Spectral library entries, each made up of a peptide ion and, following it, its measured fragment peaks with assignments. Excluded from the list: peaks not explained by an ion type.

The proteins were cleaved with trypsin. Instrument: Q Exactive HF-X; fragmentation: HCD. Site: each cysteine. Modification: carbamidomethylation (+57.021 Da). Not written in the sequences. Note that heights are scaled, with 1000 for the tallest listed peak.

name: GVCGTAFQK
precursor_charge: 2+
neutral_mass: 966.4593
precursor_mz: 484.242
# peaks
101.073, 68 = imm Q
129.104, 1000 = a2
130.088, 168 = y1-NH3
133.045, 374 = imm C(cam)
147.115, 159 = y1
157.099, 193 = b2
257.164, 48 = y2-H2O
258.148, 89 = y2-NH3
275.175, 82 = y2
317.132, 56 = b3
397.192, 96 = y7-H2O 2+
397.688, 95 = y7-NH3 2+
406.198, 164 = y7 2+
422.245, 130 = y3
475.235, 59 = precursor-H2O 2+
493.281, 96 = y4
594.333, 91 = y5
651.357, 280 = y6
794.361, 48 = y7-NH3
811.387, 348 = y7
//
Reliability: near certain

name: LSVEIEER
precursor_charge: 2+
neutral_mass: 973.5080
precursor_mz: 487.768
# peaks
173.131, 654 = a2
175.122, 746 = y1
183.115, 190 = b2-H2O
201.126, 988 = b2
282.185, 237 = b3-H2O
304.167, 351 = y2
433.210, 278 = y3
546.295, 808 = y4
675.340, 1000 = y5
774.408, 928 = y6
861.442, 916 = y7
//
Reliability: near certain